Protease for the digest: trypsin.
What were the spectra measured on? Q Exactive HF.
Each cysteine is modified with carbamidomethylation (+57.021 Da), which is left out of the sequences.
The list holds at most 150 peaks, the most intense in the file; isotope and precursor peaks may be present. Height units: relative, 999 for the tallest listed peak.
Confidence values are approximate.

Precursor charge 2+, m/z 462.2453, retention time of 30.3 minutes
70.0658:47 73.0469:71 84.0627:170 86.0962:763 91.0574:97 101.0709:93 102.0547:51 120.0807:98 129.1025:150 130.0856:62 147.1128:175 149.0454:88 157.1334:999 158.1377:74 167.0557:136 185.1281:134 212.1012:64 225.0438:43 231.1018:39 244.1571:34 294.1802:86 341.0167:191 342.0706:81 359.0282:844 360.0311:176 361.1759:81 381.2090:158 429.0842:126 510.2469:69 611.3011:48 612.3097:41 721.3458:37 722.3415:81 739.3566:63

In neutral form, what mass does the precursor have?
In daltons, 922.476, from (m/z − 1.00728) × 2.

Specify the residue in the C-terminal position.
That is lysine (K).

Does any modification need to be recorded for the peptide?
None to report.

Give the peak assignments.
86.0962 (imm(L/I)) | 101.0709 (imm(Q)) | 102.0547 (imm(E)) | 120.0807 (imm(F)) | 129.1025 (y1-H2O) | 130.0856 (y1-NH3) | 147.1128 (y1) | 157.1334 (a2) | 158.1377 (a2 isotope) | 185.1281 (b2) | 294.1802 (y2) | 361.1759 (y6-H2O++) | 381.2090 (y3) | 510.2469 (y4) | 611.3011 (y5) | 721.3458 (y6-H2O) | 722.3415 (y6-NH3) | 739.3566 (y6)

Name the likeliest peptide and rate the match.
AIQTESFK
Probability correct: 99%